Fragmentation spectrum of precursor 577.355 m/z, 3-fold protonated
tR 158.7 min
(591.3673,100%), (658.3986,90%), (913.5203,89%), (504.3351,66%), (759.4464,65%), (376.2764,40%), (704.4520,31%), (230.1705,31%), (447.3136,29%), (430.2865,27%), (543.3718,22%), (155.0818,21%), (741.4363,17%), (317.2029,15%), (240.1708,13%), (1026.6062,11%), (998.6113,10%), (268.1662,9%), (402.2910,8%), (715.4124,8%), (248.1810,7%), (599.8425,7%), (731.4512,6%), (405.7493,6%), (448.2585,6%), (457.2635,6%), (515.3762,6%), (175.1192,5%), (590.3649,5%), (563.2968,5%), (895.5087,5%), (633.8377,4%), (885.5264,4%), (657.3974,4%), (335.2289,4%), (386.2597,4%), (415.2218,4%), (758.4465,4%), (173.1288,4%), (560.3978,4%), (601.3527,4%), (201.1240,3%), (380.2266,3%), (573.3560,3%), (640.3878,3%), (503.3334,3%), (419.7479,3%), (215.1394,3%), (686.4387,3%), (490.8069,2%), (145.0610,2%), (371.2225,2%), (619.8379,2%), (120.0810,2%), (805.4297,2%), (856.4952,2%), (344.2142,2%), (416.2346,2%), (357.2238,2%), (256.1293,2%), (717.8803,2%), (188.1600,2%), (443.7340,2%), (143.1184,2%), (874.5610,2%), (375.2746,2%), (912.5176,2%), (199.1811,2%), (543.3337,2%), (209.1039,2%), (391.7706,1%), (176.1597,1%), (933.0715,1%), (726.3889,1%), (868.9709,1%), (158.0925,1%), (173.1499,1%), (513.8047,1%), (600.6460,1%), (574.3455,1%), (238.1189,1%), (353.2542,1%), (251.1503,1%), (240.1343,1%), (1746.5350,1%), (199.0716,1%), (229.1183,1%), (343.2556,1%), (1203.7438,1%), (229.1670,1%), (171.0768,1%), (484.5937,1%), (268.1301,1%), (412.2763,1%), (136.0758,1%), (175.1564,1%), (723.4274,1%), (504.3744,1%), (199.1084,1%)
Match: [TMT6plex]-SIIDTPGILSGAK[TMT6plex]
P(correct): 0.99
Not ruled out: nothing close
Mods: a TMT 6/10/11-plex tag on the N-terminus and a TMT 6/10/11-plex tag on K13
Calculated mass: 1729.0391 Da
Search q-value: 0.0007
Source protein: EH domain-containing protein 2 (EHD2, Q9NZN4)
Protein positions: 150-162
Species: Homo sapiens
Observed mass: 1729.043 Da
Termini: one end was not made by the enzyme
Order taken from the database: none
Peak labels:
m/z 591.3673: y4
m/z 658.3986: b4
m/z 913.5203: b7
m/z 504.3351: y3
m/z 759.4464: b5
m/z 376.2764: y1
m/z 704.4520: y5
m/z 230.1705: intact tag
m/z 447.3136: y2
m/z 430.2865: b2
m/z 543.3718: b3
m/z 155.0818: int. PG
m/z 741.4363: b5-H2O
m/z 317.2029: b1
m/z 1026.6062: b8
m/z 998.6113: a8
m/z 268.1662: int. PGI
m/z 402.2910: a2
m/z 731.4512: a5
m/z 515.3762: a3
m/z 895.5087: b7-H2O
m/z 885.5264: a7
m/z 173.1288: int. LS-CO
m/z 201.1240: int. LS
m/z 573.3560: y4-H2O
m/z 640.3878: b4-H2O
m/z 686.4387: y5-H2O
m/z 145.0610: int. SG
m/z 856.4952: b6
m/z 344.2142: y5-NH3^2
m/z 256.1293: int. TPG
m/z 874.5610: y7
m/z 574.3455: y4-NH3
m/z 238.1189: int. TPG-H2O
m/z 229.1183: int. ID
m/z 412.2763: b2-H2O
m/z 199.1084: int. TP

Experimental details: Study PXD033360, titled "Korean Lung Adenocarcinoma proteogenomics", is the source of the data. Biological source: Homo sapiens. Conditions of this sample: material: lung tissue; clinical group: never-smoker lung adenocarcinoma without EGFR or ALK alteration; extract: tryptic peptides, high-pH reversed-phase fraction, global proteome; fraction: 17. The peptides come from proteins digested with trypsin. Acquisition details: instrument Q Exactive, fragmentation HCD.